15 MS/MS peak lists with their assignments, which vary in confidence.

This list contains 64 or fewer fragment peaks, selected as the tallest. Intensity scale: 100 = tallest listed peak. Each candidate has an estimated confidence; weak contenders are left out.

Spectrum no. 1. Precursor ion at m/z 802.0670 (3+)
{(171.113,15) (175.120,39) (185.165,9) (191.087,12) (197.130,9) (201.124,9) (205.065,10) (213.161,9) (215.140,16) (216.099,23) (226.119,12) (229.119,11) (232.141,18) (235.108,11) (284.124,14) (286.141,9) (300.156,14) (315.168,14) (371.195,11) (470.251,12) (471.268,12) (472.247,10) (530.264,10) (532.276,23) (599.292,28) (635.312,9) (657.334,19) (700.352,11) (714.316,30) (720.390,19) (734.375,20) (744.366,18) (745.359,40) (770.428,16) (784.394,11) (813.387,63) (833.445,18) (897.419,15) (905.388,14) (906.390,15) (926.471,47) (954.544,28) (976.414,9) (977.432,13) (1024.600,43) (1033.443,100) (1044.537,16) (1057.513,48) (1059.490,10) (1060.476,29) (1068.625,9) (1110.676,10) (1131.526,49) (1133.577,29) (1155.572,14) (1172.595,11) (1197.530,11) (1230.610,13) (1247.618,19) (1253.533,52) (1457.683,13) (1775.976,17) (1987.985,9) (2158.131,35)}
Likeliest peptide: LDKDYVVIDGEVMIVDEHTGR as its M+1 isotope [99%]
Chemical formula: C104H167N27O36S
Order taken from the database: L1-D2, K3-D4, D9-E11, H18-T19
Labelled peaks:
y_7	813.39
y_9	1057.51
y_8	926.47
y_1	175.12
y_6	714.32
y_5	599.29
b_6	734.38
b_11	1247.62
y_2	232.14
b_7	833.45
b_9-NH3	1044.54
y_13	1457.68
y_4	470.25
b_2	229.12
b_4	472.25
internal IDG	286.14
a_2	201.12
b_5	635.31

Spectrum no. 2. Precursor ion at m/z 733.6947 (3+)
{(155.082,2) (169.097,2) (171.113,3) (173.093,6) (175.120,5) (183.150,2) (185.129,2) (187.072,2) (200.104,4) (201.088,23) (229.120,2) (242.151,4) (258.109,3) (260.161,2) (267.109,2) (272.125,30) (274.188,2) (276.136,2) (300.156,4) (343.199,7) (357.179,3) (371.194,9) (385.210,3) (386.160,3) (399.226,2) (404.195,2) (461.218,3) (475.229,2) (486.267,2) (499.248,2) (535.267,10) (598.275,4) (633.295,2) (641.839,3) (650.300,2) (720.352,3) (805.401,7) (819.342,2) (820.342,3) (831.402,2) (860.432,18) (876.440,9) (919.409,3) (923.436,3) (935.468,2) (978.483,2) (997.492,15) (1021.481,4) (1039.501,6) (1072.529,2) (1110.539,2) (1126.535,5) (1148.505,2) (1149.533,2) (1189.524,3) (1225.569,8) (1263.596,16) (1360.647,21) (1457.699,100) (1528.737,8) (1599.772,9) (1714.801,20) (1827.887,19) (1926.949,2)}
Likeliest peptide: AEAVLDAAPPHEHPLDTVC(cam)R as its M+1 isotope [99%]
Chemical formula: C94H148N28O31S
Order taken from the database: A1-E2, P14-L15, T17-C19
Labelled peaks:
y_12	1457.70
b_3	272.13
b_2	201.09
y_11	1360.65
y_15	1714.80
y_16	1827.89
y_7	860.43
y_10	1263.60
y_8	997.49
y_4	535.27
b_4	371.19
y_14	1599.77
y_13	1528.74
a_4	343.20
a_2	173.09
y_1	175.12
y_9	1126.54
internal EAV	300.16
internal PPHEH	598.28
internal PPHE	461.22
internal DAA	258.11
y_12-H2O 2+	720.35
internal AV	171.11
y_17	1926.95
y_8 2+	499.25
internal DA	187.07
internal AVLD	399.23
y_5	650.30
internal HE	267.11
internal LD	229.12
internal AP	169.10

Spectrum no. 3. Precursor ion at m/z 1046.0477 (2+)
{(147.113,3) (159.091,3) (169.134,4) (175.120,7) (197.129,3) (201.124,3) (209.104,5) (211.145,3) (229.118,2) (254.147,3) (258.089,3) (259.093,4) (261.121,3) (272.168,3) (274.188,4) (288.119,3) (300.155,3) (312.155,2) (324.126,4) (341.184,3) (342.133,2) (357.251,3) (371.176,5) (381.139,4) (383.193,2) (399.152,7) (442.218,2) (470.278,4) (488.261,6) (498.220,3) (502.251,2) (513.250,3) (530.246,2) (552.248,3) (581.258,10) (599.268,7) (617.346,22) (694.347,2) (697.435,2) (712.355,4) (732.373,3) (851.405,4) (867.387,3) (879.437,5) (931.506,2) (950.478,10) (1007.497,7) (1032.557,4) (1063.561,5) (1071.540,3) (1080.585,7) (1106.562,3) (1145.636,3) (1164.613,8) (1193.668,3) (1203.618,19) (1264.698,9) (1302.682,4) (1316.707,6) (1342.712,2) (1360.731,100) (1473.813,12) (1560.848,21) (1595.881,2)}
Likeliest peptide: EETGLSLPVTLAFDFPTPR as its M+1 isotope [99%]
Chemical formula: C96H148N22O30
Order taken from the database: T3-L5, P8-V9, P16-T17
Labelled peaks:
y_12	1360.73
y_5	617.35
y_14	1560.85
y_13	1473.81
y_8	950.48
y_10	1164.61
b_6-H2O	599.27
b_4-H2O	399.15
y_1	175.12
y_7	879.44
y_9	1063.56
y_4	470.28
b_7-H2O	712.36
internal PV-CO	169.13
b_2	259.09
internal LS	201.12
internal ETG	288.12
internal PV	197.13
y_2	272.17
y_6	732.37
internal LP	211.15
a_5	502.25
b_5	530.25
b_3-H2O	342.13
y_12-H2O	1342.71

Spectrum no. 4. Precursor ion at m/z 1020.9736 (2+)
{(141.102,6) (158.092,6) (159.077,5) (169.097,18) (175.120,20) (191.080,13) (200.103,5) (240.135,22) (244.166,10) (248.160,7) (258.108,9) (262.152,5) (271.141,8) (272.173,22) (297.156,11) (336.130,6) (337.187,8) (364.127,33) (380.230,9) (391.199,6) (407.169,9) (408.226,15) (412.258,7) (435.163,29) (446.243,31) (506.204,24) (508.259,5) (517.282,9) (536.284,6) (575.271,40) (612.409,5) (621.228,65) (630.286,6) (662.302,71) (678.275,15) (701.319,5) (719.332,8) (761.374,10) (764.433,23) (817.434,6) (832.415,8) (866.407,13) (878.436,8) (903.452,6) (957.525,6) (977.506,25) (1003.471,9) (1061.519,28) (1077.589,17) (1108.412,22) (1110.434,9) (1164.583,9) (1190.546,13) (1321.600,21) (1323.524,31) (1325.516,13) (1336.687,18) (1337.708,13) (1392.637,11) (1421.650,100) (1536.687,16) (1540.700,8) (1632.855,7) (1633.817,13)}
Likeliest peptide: AAQETFAMEGTAAVSPDDTK as its M+1 isotope [90%]
Chemical formula: C85H134N22O34S
Order taken from the database: A1-Q3, E4-F6, G10-T11, P16-D18, T19-K20
Labelled peaks:
y_6	662.30
y_5	575.27
y_11	1061.52
y_13	1321.60
y_12	1190.55
y_14	1392.64
y_7	761.37
b_3	271.14
y_8	832.42
b_7	719.33
y_2	248.16
y_9	903.45
b_6-H2O	630.29
b_7-H2O	701.32

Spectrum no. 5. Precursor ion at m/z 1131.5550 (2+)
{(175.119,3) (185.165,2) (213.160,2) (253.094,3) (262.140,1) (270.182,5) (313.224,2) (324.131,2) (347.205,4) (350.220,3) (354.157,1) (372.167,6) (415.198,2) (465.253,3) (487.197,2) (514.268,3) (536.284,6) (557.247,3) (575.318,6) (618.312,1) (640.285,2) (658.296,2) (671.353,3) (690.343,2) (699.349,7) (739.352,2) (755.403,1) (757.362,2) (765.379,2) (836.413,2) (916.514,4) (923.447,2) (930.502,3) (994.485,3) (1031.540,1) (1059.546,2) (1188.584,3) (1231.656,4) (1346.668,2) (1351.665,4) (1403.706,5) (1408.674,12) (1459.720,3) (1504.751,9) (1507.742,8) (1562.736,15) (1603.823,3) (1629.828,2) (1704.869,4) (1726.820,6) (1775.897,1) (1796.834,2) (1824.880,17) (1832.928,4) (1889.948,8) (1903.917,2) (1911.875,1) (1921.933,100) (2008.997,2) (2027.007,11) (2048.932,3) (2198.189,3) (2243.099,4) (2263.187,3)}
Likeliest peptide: YAHGGATVTGDTVDLLDLDATR as its M+1 isotope [99%]
Chemical formula: C96H153N27O36
Order taken from the database: Y1-A2, G10-D11, T12-V13, L18-D19, A20-T21
Labelled peaks:
y_20	2027.01
y_14	1504.75
y_19	1889.95
y_5	575.32
b_3	372.17
y_13	1403.71
y_8	916.51
y_16	1704.87
y_3	347.21
y_11	1231.66
y_18	1832.93
y_15	1603.82
y_1	175.12
b_6	557.25
b_8-H2O	739.35
b_7-H2O	640.29
b_7	658.30
y_20-H2O	2009.00
b_8	757.36
y_6	690.34
y_17	1775.90
b_3-H2O	354.16
y_9	1031.54

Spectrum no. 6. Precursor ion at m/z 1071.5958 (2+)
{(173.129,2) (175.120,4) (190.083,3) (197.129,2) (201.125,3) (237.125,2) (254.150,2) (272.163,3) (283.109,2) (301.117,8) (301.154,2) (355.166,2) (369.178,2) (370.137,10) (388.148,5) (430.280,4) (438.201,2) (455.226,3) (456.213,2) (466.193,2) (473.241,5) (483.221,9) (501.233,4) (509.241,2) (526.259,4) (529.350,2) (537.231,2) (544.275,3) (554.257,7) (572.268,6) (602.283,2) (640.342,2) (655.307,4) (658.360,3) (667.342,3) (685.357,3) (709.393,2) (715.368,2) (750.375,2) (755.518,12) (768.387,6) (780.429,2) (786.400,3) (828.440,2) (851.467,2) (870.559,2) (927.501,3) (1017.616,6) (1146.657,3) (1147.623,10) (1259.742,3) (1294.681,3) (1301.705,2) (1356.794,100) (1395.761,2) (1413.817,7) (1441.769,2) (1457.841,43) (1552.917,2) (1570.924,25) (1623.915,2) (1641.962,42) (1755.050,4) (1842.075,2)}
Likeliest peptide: N(deam)GQSIALTPLEFDLLVALAR [98%]
Chemical formula: C97H160N24O30
Mass error: +1.8 ppm
Order taken from the database: N1-Q3, F12-D13, A17-A19
Labelled peaks:
y_12	1356.79
y_13	1457.84
y_15	1641.96
y_14	1570.92
y_7	755.52
b_4-H2O	370.14
b_5-H2O	483.22
b_3	301.12
b_6-H2O	554.26
y_9	1017.62
b_8-H2O	768.39
b_6	572.27
b_4	388.15
a_5	473.24
y_4	430.28
y_1	175.12
y_16	1755.05
b_5	501.23
b_7	685.36
internal SIA	272.16
b_7-H2O	667.34
a_6	544.28
y_11	1259.74
b_8	786.40
internal SI	201.13
y_10	1146.66
y_17	1842.08
internal SIA-H2O	254.15
y_5	529.35
internal PLEFD	602.28
y_14-H2O	1552.92
internal PLEFDL	715.37
b_3-H2O	283.11
internal SI-CO	173.13

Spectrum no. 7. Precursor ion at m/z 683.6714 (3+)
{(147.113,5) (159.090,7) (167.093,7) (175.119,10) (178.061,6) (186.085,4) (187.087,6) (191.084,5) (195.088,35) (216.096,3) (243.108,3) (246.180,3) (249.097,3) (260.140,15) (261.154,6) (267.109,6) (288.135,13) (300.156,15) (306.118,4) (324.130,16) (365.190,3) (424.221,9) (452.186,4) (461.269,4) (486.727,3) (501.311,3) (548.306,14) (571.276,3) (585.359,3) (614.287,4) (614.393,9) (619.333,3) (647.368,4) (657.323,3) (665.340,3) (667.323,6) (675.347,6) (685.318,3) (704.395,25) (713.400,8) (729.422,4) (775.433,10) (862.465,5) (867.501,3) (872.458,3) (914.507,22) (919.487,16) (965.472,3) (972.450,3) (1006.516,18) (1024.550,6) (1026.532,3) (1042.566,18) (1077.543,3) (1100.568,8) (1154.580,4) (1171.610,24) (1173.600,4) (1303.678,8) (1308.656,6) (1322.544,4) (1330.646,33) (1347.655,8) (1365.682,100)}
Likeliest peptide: TWEGK(cam)GGQAASGSAGVSSQVK [65%]; other [35%]
Labelled peaks:
y_7	704.40
y_11	1006.52
y_10	919.49
a_2	260.14
y_5	548.31
b_2	288.14
y_8	775.43
imm. W	159.09
y_9	862.47
y_1	147.11
y_4	461.27
y_6	647.37
internal ASG	216.10
b_9	972.45
y_2	246.18
y_20-H2O 2+	965.47
b_9 2+	486.73
internal GGQ	243.11
y_12	1077.54

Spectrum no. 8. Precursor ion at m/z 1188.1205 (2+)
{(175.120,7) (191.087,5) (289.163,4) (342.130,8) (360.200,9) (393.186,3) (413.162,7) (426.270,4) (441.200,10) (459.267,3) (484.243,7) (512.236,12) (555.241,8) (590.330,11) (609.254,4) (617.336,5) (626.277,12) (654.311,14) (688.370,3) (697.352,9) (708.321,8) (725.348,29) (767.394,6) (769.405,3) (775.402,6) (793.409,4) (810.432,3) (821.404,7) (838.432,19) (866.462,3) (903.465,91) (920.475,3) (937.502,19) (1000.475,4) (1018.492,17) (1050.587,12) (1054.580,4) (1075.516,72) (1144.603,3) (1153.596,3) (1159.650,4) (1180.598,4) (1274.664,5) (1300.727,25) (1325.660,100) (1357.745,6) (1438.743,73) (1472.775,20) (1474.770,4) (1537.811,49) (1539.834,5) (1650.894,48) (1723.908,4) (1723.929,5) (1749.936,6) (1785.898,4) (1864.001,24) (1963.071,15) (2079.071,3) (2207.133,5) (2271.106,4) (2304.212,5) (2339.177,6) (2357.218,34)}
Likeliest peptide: APEDVNVIVLHLGN(deam)GASASAVAGGR [99%]
Chemical formula: C101H167N31O35
Mass error: +1.0 ppm
Order taken from the database: E3-D4, H11-L12, G15-A16, S19-A20
Labelled peaks:
y_15	1325.66
y_11	903.47
y_16	1438.74
y_13	1075.52
y_17	1537.81
y_18	1650.89
b_7	725.35
b_12	1300.73
y_20	1864.00
b_14	1472.78
b_9	937.50
b_8	838.43
y_12	1018.49
y_21	1963.07
internal PEDVNV	654.31
b_10	1050.59
b_6	626.28
b_5	512.24
internal PEDV	441.20
y_4	360.20
a_7	697.35
b_7-NH3	708.32
internal PED	342.13
internal PEDVN	555.24
a_5	484.24
y_1	175.12
b_4	413.16
b_8-NH3	821.40
y_9	775.40
b_13	1357.75
y_19	1749.94
y_24	2304.21
y_23	2207.13
y_7	617.34
b_6-NH3	609.25
y_3	289.16
y_12-H2O	1000.48
internal VNVI	426.27
y_8	688.37
b_9-NH3	920.48
y_17 2+	769.41
y_5	459.27
a_8	810.43

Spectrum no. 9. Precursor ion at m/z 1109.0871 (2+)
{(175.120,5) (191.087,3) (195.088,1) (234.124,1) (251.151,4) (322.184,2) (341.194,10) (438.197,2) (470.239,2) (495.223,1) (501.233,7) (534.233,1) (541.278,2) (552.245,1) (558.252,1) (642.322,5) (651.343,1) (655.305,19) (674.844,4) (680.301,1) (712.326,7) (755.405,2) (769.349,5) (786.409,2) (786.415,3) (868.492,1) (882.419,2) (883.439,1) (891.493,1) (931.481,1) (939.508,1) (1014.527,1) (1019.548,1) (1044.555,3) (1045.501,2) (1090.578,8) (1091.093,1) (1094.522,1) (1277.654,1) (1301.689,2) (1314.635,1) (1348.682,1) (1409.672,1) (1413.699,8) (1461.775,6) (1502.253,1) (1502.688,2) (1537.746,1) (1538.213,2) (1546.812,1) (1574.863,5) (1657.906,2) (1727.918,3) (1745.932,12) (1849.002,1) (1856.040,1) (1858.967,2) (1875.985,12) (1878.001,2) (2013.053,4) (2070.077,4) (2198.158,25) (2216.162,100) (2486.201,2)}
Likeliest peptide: ELIDAHREELAALITAEHGK as its M+1 isotope [99%]
Chemical formula: C96H158N28O32
Order taken from the database: E1-D4, A5-A11
Labelled peaks:
prec	2216.16
b_17	1875.99
y_16	1745.93
y_3	341.19
b_13	1461.78
b_14	1574.86
y_6	642.32
b_19	2070.08
b_18	2013.05
b_12 2+	674.84
y_16-H2O	1727.92
y_5	541.28
y_4	470.24
y_7	755.41
b_17-NH3	1858.97
b_15-H2O	1657.91
b_12	1348.68
b_11	1277.65
y_8	868.49

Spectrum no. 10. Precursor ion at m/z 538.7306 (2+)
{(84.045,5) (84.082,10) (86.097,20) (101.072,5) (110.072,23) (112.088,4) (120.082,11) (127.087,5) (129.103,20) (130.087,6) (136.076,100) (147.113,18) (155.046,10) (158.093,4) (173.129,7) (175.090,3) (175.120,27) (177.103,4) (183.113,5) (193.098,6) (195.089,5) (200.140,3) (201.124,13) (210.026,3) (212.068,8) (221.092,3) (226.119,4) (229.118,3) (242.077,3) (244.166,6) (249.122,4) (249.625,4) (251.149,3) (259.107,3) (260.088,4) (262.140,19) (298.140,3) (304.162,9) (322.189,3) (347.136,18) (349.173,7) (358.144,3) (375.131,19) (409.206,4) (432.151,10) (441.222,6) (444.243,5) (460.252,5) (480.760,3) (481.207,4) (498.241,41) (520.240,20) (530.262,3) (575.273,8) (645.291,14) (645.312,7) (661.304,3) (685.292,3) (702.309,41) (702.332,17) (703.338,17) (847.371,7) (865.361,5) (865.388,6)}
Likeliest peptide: GN(-nh3)GYGFGHER [75%]; other [25%]
Labelled peaks:
imm. Y	136.08
y_4	498.24
y_1	175.12
imm. H	110.07
b_4	375.13
a_4	347.14
y_6	702.33
imm. F	120.08
b_2	155.05
b_5	432.15
y_2	304.16
b_3	212.07
y_5	645.31
y_3	441.22
internal GY-CO	193.10
y_7	865.39
imm. E-H2O	84.05
internal GH	195.09
imm. R-NH3	112.09
y_1-NH3	158.09
internal GY	221.09

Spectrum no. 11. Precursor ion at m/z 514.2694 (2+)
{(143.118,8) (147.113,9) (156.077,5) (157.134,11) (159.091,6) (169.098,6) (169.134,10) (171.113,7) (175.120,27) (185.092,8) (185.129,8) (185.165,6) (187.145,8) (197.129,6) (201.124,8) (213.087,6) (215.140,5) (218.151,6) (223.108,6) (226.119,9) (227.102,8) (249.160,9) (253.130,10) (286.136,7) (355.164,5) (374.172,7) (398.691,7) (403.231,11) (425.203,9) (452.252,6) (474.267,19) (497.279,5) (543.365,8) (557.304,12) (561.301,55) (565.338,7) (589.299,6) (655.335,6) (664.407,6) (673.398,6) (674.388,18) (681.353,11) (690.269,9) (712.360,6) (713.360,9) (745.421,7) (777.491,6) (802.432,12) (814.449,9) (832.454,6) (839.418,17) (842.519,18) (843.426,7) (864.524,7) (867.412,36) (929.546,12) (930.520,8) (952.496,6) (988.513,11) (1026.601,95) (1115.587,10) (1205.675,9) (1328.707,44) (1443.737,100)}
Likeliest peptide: unidentified

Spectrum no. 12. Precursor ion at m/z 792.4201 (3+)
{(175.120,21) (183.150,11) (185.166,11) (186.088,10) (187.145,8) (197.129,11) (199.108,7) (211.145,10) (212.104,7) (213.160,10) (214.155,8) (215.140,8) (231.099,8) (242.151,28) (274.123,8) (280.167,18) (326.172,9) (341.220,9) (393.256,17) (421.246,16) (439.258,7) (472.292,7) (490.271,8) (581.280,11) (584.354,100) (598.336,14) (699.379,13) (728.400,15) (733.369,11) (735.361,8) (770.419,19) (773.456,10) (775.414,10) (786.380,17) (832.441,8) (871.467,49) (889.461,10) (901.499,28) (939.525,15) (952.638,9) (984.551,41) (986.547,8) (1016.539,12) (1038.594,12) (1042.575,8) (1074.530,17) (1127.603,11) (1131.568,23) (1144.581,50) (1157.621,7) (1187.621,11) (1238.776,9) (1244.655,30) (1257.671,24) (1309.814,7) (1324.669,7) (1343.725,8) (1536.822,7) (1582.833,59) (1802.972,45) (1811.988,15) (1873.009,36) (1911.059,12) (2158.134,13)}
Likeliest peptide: NANYVGGDIC(cam)AGSAAGLGLVIRPK as its M+2 isotope [60%]; APEDVNVIVLHLGNGASASAVAGGR as its M+1 isotope [5%]; other [35%]
Another sequence also explains some of the peaks.
Labelled peaks, assuming the first:
y_19	1811.99
y_20	1911.06
b_2	186.09
y_9	952.64
y_13	1238.78
y_14	1309.81

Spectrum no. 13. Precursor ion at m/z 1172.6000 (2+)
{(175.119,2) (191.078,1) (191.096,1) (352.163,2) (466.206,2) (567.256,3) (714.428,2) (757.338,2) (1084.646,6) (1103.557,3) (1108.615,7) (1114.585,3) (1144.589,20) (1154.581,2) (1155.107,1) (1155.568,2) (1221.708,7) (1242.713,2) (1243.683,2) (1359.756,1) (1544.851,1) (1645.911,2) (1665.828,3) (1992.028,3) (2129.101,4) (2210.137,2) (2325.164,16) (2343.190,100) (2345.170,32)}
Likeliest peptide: DVHNTMTGGAHHGTVIQAGVIAR as its M+2 isotope [90%]
Chemical formula: C98H160N34O31S
Order taken from the database: D1-H3, M6-H11, G13-I16, Q17-A22
Labelled peaks:
y_12	1221.71
y_11	1084.65
b_5	567.26
y_1	175.12
y_22-NH3	2210.14
b_4	466.21
b_3	352.16
y_7	714.43

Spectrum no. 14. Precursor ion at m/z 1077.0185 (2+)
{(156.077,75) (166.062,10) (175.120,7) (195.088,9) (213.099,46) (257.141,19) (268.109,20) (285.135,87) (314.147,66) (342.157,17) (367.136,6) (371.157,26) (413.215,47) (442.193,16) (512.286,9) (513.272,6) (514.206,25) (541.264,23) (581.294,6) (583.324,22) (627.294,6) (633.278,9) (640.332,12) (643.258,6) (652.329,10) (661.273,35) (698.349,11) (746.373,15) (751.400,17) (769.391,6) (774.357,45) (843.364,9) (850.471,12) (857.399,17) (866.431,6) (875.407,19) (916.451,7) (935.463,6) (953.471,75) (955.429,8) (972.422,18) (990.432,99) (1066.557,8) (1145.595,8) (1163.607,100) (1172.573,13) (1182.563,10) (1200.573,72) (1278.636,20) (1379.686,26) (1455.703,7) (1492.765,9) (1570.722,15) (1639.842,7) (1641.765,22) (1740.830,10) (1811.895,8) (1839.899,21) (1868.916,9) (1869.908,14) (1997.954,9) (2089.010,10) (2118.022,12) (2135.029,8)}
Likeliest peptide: FHGGDFLTDPLPSADAVVTGH [99%]
Chemical formula: C97H141N25O31
Mass error: -0.0 ppm
Order taken from the database: F1-H2, G4-D5, P12-S13
Labelled peaks:
y_12	1163.61
b_9	990.43
b_2	285.14
y_1	156.08
y_10	953.47
b_11	1200.57
y_3	314.15
y_4	413.22
y_2	213.10
b_7	774.36
b_6	661.27
y_14	1379.69
internal PSAD	371.16
b_5	514.21
internal PSADAV	541.26
b_16	1641.77
y_6	583.32
b_18	1839.90
y_13	1278.64
b_8	875.41
a_2	257.14
b_9-H2O	972.42
b_3	342.16
b_8-H2O	857.40
internal PSADA	442.19
b_15	1570.72
y_19 isotope	1869.91
a_11	1172.57
y_7	698.35
b_17	1740.83
b_11-H2O	1182.56
y_5	512.29
y_19	1868.92
a_6	633.28
y_2-H2O	195.09
b_20	1997.95
y_15	1492.77
y_12-H2O	1145.60
y_11	1066.56
y_18	1811.90
b_14	1455.70
y_16	1639.84
y_8	769.39
b_6-H2O	643.26
y_10-H2O	935.46
internal HGGD	367.14
internal PLPSAD	581.29

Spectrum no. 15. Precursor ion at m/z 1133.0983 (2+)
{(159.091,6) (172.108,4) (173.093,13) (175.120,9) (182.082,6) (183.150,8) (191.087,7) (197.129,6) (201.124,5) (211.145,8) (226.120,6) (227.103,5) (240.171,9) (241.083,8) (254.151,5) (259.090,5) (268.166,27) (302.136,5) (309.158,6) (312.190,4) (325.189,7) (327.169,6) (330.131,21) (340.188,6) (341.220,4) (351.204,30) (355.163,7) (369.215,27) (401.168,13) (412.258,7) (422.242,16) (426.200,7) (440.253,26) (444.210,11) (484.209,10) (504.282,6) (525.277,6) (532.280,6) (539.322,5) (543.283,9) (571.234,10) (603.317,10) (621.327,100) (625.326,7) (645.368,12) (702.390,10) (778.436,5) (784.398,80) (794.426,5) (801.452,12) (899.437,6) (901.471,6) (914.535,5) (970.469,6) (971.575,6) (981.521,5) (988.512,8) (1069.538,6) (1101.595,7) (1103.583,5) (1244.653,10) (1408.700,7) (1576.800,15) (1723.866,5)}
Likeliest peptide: VDGSLAPLSAYLGVLGMPGLTAY [60%]; other [40%]
Labelled peaks:
y_6	621.33
y_6-H2O	603.32
b_13	1244.65
b_6	543.28
y_1	182.08
b_6-H2O	525.28

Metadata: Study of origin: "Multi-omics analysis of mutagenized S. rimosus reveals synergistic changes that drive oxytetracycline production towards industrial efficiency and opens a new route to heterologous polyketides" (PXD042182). The sample is from Streptomyces rimosus subsp. rimosus. Protease: trypsin. MS instrument: Q Exactive HF. Fragments with a clear isotope pattern were recalculated as singly charged ions.